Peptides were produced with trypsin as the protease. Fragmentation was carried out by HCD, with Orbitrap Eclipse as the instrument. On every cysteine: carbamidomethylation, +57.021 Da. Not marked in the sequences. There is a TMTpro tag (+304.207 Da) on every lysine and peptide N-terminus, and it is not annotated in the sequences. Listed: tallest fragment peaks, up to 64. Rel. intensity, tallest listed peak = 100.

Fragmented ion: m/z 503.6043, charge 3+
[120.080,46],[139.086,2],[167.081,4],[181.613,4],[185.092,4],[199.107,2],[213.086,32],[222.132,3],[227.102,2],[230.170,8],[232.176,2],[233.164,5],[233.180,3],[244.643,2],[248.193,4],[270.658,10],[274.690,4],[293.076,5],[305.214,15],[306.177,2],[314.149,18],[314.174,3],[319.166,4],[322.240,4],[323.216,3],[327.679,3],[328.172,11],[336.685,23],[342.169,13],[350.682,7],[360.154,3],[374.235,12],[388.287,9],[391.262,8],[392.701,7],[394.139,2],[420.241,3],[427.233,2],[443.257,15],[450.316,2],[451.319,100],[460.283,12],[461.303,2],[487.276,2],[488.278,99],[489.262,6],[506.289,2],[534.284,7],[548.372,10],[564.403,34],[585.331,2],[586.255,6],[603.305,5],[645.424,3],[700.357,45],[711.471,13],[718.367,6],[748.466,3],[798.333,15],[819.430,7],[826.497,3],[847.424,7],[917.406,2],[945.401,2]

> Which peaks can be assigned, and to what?
y1 at 451.319, y2 at 564.403, y3 at 711.471, y4 at 826.497, b2 at 586.255, b4 at 798.333, b5 at 945.401, b2-H3PO4 at 488.278, b3-H3PO4 at 585.331, b4-H3PO4 at 700.357, b5-H3PO4 at 847.424, a5 at 917.406, PD-CO internal at 185.092, PD internal at 213.086, PDF internal at 360.154, imm(F) at 120.080, tag ion at 305.214

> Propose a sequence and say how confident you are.
S(ph)NPDFLK
Assignment confidence: 99%